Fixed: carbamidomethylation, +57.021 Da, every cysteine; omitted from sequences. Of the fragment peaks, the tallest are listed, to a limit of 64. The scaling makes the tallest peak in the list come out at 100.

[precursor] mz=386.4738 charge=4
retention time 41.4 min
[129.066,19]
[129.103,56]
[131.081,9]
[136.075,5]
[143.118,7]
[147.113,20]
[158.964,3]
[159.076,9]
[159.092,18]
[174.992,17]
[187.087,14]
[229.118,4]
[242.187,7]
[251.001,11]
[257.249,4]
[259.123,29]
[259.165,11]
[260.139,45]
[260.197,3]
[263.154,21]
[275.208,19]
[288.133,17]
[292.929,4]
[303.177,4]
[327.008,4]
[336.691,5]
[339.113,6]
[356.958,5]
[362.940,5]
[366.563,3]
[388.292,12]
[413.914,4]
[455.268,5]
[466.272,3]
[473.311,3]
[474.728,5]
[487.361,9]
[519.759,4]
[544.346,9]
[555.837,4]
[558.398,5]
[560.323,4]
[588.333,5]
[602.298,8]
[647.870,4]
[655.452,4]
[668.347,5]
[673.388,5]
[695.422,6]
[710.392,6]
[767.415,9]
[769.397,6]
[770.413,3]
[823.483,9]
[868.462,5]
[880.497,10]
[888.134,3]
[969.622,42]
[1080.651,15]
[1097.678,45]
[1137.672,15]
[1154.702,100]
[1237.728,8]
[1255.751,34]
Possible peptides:
1. TWTGQGRTPAVIKK - high, 99%
Modifications: none; Calculated monoisotopic mass: 1541.8678 Da; Error: -1.1 ppm; Intensity explained: 62%; Backbone bonds with an ion: 10 of 13; Order not shown by the fragments: T1-W2, G6-T8
Matched peaks: 129.103 is y1-H2O, 131.081 is TG-CO internal, 147.113 is y1, 159.076 is TG internal, 159.092 is Imm-W, 242.187 is IK internal, 260.139 is a2, 275.208 is y2, 288.133 is b2, 366.563 is y10^3, 388.292 is y3, 487.361 is y4, 519.759 is b10-H2O^2, 558.398 is y5, 655.452 is y6, 969.622 is y9, 1080.651 is y10-NH3, 1097.678 is y10, 1137.672 is y11-NH3, 1154.702 is y11, 1237.728 is y12-H2O, 1255.751 is y12

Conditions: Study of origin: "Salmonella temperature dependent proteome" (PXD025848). Sample origin: Salmonella enterica subsp. enterica serovar Typhimurium str. 14028S. The study examines how Salmonella Typhimurium adapts its proteome to growth outside the host, combining nutrient-rich (LB) or minimal (PCN) medium with growth temperatures from 8 °C to 37 °C. Whole-cell lysates of wild-type cultures at late-log phase were analysed by label-free quantification, with three biological replicates per condition. Each lower temperature was compared with 37 °C in the same medium. Sample conditions: strain: 14028s (NCTC 12023); genotype: wild type; material: whole cell lysate; treatment: growth temperature 20 °C; medium: LB medium. The sample was digested using trypsin. Recorded on Q Exactive.